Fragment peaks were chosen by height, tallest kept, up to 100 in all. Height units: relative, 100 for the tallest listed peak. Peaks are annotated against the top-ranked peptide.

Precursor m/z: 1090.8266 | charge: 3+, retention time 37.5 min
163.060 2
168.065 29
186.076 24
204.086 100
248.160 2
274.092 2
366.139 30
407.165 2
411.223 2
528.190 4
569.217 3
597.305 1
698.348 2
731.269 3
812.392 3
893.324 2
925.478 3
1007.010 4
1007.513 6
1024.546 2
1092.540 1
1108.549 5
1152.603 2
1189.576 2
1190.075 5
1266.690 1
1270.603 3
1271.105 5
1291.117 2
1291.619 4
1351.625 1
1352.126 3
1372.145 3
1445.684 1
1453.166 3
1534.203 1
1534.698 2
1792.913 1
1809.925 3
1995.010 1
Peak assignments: 248.160: y2 +TK | 411.223: y3 +Y | 597.305: y4 +W | 698.348: y5 +T | 812.392: y6 +N | 925.478: y7 +L | 1024.546: y8 +V | 1152.603: y9 +Q | 1007.513: y8-17 | 168.065: ox HexNAc-2H2O | 186.076: ox HexNAc-H2O | 204.086: ox HexNAc | 366.139: ox HexHexNAc | 528.190: ox Hex2HexNAc | 1007.010: Y1^2 | 1108.549: Y2^2 | 1189.576: Y3^2 | 1270.603: Y4^2 | 1351.625: Y5^2 | 1809.925: Y0 | 1190.075: Y3^2 isotope | 1271.105: Y4^2 isotope | 1352.126: Y5^2 isotope
Hits:
  LN(HexNAc4Hex4)DTTLQVLNTWYTK, good
PTMs: an N-glycan of composition HexNAc4Hex4 on N2
Calculated mass: 3269.4597 Da
Error: -0.5 ppm
Share of listed intensity explained: 88%
Cleavages seen: 8 of 14
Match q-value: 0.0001
Precursor neutral mass: 3269.458 Da
Order not shown by the fragments: L1-L6, T14-K15

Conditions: Protein cleavage by trypsin. Precursor fragmentation: HCD.